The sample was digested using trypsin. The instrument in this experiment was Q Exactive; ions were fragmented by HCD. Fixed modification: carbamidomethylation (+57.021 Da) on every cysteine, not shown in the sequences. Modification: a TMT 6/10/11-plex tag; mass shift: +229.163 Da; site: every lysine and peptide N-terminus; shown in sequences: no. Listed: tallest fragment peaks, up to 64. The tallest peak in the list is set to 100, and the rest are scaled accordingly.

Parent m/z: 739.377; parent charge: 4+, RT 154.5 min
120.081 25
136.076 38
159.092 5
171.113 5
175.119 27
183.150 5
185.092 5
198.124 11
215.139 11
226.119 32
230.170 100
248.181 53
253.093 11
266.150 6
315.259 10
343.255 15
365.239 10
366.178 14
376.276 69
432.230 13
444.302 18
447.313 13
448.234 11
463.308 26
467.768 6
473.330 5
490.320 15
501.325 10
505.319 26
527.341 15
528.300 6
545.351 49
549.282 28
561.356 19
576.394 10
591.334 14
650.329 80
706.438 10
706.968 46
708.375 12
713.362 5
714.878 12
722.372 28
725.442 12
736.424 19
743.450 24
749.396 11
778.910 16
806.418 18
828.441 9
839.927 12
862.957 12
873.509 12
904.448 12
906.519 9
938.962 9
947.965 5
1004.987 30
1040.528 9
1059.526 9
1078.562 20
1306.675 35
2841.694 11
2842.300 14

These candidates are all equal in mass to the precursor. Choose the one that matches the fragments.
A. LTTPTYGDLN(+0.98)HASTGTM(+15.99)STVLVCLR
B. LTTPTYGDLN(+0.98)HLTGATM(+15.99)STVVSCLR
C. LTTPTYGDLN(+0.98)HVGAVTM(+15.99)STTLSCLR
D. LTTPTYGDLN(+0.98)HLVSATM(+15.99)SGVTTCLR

Select D (LTTPTYGDLN(+0.98)HLVSATM(+15.99)SGVTTCLR). b and y ions matched: 11 for A, 12 for B, 12 for C and 17 for D.

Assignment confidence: 0.98
Matched peaks: 136.076 (Y immonium), 175.119 (y(1)), 230.170 (tag ion), 253.093 (internal-N(+0.98)H), 315.259 (a(1)), 343.255 (b(1)), 366.178 (internal-LN(+0.98)H), 444.302 (b(2)), 448.234 (y(3)), 527.341 (b(3)-H2O), 545.351 (b(3)), 549.282 (y(4)), 650.329 (y(5)), 713.362 (b(11)-H2O 2+), 722.372 (b(11) 2+), 725.442 (b(5)-H2O), 743.450 (b(5)), 749.396 (y(6)), 778.910 (b(12) 2+), 806.418 (y(7)), 828.441 (b(13) 2+), 862.957 (b(14)-H2O 2+), 906.519 (b(6)), 938.962 (y(17) 2+), 1078.562 (b(8)), 1306.675 (b(10))